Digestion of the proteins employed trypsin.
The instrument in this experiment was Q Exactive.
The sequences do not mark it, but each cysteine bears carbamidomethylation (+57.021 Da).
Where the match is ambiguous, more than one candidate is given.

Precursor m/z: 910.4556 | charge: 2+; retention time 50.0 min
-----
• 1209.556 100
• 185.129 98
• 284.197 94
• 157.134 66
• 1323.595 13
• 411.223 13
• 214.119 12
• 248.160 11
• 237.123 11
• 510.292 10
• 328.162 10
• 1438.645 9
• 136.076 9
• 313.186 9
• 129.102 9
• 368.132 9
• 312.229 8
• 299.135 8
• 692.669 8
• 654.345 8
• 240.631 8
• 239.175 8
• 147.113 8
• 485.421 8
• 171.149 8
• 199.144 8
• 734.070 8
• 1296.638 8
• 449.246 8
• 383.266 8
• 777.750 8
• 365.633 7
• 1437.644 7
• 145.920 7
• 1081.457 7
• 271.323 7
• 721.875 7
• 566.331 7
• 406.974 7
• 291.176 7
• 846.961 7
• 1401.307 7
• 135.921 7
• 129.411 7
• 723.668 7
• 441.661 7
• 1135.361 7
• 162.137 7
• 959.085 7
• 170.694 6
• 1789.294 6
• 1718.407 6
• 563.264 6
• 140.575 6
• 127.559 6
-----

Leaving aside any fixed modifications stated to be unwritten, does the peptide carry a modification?
No, none.

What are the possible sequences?
AIVVNNPSNPCGSVYTK - very strong

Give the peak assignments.
m/z 147.113: y1+ +K
m/z 248.160: y2+ +T
m/z 411.223: y3+ +Y
m/z 510.292: y4+ +V
m/z 654.345: y6+ +GS
m/z 1209.556: y11+
m/z 1323.595: y12+ +N
m/z 1437.644: y13+ +N
m/z 185.129: b2+ +AI
m/z 284.197: b3+ +V
m/z 383.266: b4+ +V
m/z 129.102: y1-H2O+
m/z 157.134: a2+
m/z 171.149: int. VV-CO
m/z 199.144: int. VV
m/z 214.119: int. VN
m/z 299.135: int. NPS
m/z 312.229: int. IVV
m/z 313.186: int. VVN
m/z 328.162: int. VNN
m/z 136.076: immonium Y
m/z 1438.645: y13+ isotope

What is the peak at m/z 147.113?
The annotation at m/z 147.113 is y1+, which stands for the last residue (K), charge 1+.

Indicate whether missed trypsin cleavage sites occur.
No, none.

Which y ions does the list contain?
y1, y2, y3, y4, y6, y11, y12 and y13.

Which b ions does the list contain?
b2, b3 and b4.